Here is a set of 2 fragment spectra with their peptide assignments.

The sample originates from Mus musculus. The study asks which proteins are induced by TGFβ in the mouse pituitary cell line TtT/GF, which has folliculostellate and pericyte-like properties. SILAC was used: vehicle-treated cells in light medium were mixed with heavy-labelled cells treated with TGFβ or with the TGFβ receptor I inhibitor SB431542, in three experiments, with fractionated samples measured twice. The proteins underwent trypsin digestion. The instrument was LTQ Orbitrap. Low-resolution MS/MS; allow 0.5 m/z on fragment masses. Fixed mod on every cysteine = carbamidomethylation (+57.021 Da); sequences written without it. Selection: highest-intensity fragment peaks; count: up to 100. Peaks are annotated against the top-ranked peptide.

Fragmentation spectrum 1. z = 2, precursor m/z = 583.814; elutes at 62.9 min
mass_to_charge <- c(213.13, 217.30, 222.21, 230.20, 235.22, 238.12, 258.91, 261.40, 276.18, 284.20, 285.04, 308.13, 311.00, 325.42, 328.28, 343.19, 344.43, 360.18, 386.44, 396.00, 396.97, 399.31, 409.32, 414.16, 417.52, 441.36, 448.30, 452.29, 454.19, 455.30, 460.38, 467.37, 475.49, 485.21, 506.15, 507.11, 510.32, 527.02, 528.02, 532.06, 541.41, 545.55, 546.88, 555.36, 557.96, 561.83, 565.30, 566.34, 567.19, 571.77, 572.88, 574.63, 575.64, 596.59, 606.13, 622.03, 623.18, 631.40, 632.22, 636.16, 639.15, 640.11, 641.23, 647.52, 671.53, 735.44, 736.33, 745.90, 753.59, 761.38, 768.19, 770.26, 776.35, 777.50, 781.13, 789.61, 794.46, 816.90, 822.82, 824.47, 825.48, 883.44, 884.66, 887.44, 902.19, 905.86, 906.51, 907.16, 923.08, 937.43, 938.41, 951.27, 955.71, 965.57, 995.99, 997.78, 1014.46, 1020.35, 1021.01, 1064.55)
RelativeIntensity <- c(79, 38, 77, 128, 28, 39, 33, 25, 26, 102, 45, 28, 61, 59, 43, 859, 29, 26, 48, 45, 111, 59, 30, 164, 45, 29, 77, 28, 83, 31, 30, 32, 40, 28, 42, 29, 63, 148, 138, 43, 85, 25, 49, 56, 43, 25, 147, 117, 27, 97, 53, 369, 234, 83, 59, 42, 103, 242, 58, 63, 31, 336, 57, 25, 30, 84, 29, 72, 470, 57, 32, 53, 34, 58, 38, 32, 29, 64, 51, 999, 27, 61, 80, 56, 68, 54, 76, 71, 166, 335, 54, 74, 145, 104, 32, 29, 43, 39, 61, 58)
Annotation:
- 213.13: b2-NH3
- 230.20: b2
- 284.20: y2
- 343.19: b3
- 396.97: b4-NH3 or y3
- 414.16: b4
- 510.32: b5-NH3
- 527.02: y9 2+ or b5
- 574.63: prec-H2O 2+
- 623.18: b6-H2O or y5-NH3
- 640.11: y5
- 735.44: y6-H2O
- 753.59: y6
- 770.26: b7
- 824.47: y7
- 825.48: y7 iso1
- 883.44: b8
- 937.43: y8
- 938.41: y8 iso1
- 1014.46: b9
Likeliest peptide: NDIAINELMK[+6.0201]
Reliability: almost certain, 99%
Bonds covered: 7 of 9

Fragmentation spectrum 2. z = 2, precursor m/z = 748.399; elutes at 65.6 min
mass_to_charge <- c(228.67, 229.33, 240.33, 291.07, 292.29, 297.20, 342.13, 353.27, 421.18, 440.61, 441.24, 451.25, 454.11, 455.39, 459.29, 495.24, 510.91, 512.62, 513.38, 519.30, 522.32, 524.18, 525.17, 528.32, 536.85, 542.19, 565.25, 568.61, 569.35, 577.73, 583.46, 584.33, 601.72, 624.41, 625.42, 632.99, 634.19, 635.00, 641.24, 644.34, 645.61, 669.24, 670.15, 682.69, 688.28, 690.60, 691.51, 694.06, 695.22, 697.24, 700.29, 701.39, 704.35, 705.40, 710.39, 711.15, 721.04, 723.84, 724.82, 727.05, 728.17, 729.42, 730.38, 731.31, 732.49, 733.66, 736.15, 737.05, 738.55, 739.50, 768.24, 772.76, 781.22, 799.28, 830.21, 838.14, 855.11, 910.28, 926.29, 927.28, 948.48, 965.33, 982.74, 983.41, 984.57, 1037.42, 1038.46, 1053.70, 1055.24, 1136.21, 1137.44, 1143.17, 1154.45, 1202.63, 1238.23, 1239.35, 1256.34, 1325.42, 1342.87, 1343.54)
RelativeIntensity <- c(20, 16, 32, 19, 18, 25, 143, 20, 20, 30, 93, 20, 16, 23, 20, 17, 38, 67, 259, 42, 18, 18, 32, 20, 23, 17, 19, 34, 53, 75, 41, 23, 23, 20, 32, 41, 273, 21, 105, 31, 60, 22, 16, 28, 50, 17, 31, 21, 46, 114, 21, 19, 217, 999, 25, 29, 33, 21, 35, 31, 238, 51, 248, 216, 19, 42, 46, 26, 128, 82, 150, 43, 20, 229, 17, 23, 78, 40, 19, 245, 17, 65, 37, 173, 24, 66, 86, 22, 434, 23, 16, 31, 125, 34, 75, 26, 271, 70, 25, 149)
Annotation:
- 342.13: b3
- 353.27: y3
- 441.24: b4
- 513.38: y4
- 569.35: b5
- 634.19: y11 2+
- 641.24: y5
- 697.24: b6
- 711.15: y6-NH3
- 728.17: y6
- 768.24: b7
- 781.22: y7-H2O
- 799.28: y7
- 910.28: y8-NH3
- 927.28: y8
- 965.33: b9-H2O
- 983.41: b9
- 984.57: b9 iso1
- 1037.42: y9-H2O
- 1038.46: y9-NH3
- 1055.24: y9
- 1154.45: y10
- 1256.34: b11
- 1343.54: b12
Likeliest peptide: DLLVQQASQCLSK[+6.0201]
Reliability: almost certain, 99%
Bonds covered: 11 of 12